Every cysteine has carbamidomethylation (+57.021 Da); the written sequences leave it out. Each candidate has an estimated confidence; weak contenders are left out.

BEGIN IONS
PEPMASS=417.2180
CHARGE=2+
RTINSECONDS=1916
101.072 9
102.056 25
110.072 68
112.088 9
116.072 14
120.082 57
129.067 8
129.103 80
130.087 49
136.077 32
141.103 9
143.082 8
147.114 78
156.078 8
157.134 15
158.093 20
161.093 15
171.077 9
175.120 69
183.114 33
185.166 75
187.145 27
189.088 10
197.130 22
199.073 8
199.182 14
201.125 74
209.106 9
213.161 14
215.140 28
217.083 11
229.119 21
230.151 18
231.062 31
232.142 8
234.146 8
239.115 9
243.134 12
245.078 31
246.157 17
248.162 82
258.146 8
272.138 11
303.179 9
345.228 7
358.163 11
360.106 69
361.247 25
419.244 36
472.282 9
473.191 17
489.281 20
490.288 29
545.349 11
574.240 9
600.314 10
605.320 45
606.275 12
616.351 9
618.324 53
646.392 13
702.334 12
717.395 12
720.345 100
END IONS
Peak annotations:
y(1) +K: 147.114
y(2) +T: 248.162
y(3) +L: 361.247
y(4) +E: 490.288
y(5) +D: 605.320
y(6) +D: 720.345
b(2) +LD: 229.119
b(4) +DE: 473.191
y(1)-H2O: 129.103
y(1)-NH3: 130.087
y(2)-H2O: 230.151
y(4)-H2O: 472.282
y(6)-H2O: 702.334
a(2): 201.125
internal DEL: 358.163
internal DDE: 360.106
immonium E: 102.056
Interpretation: LDDELTK
Match probability: 99%
Other contenders: none in contention
PTMs: none | Molecular formula: C35H60N8O15 | Calculated monoisotopic mass: 832.4178 Da | Error: +4.4 ppm | Matched intensity: 44% | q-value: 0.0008 | Measured neutral mass: 832.421 Da | Order not shown by the fragments: none

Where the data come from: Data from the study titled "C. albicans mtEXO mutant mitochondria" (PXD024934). organism=Candida albicans. Isolated mitochondria; filter-aided sample preparation with trypsin digestion on 30 kDa spin filters; LC-MS/MS on an LTQ Orbitrap Elite. Recorded for this sample: material: isolated mitochondria; extract: FASP trypsin digest. Peptides were generated by digestion with trypsin. The fragmentation method was HCD, and the measurements were made on LTQ Orbitrap Elite.